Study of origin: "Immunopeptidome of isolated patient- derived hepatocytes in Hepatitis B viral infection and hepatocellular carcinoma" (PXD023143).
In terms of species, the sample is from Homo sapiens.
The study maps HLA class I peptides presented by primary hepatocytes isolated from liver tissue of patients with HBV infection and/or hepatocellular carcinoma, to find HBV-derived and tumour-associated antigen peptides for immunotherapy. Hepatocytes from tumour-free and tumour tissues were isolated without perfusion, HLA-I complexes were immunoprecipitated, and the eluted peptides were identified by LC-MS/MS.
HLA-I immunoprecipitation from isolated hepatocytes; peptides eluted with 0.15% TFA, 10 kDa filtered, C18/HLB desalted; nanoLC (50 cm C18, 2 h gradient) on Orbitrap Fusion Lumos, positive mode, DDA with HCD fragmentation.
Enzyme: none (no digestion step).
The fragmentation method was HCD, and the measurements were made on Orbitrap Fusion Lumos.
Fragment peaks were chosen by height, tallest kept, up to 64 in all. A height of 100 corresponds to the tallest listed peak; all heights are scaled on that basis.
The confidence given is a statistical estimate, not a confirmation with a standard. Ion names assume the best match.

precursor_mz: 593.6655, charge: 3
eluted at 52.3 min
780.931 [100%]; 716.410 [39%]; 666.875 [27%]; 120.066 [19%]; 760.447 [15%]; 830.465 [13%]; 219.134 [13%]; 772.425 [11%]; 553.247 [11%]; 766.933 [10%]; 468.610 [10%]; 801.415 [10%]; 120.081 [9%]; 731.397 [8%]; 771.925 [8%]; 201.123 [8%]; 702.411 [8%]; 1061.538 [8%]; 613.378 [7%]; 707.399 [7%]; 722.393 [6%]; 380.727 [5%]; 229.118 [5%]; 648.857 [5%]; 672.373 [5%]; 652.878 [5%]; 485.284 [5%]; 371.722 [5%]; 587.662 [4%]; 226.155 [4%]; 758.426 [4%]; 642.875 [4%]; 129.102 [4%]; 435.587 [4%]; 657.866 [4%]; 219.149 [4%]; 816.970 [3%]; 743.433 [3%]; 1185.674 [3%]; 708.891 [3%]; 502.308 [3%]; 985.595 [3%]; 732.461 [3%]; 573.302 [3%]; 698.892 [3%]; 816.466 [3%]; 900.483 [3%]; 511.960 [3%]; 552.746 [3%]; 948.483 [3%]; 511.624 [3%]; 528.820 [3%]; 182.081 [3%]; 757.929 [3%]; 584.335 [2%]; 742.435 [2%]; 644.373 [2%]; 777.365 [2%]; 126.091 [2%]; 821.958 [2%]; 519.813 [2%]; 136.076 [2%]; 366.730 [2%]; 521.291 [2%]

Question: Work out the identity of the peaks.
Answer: 120.07 = y1, 120.08 = immonium F, 201.12 = y2-H2O, 219.13 = y2, 226.16 = int. PK, 229.12 = int. VE, 371.72 = b6-H2O^2, 380.73 = b6^2, 485.28 = b4, 519.81 = b9-H2O^2, 528.82 = b9^2, 573.30 = int. PKAEF, 584.34 = b10-H2O^2, 587.66 = precursor-H2O^3, 613.38 = b5, 657.87 = b11-H2O^2, 666.88 = b11^2, 672.37 = int. PKAEFV, 707.40 = b12-H2O^2, 716.41 = b12^2, 742.44 = b6-H2O, 760.45 = b6, 771.93 = b13-H2O^2, 772.43 = b13-NH3^2, 780.93 = b13^2, 821.96 = b14-NH3^2, 830.47 = b14^2, 985.60 = b8, 1185.67 = b10

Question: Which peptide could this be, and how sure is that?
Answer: RLSQKFPKAEFVEVT
Conf.: confident

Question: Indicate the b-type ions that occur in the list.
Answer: b4, b5, b6, b8, b9, b10, b11, b12, b13 and b14.

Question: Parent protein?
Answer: Albumin (ALB, P02769, Bos taurus), residues 241 to 255.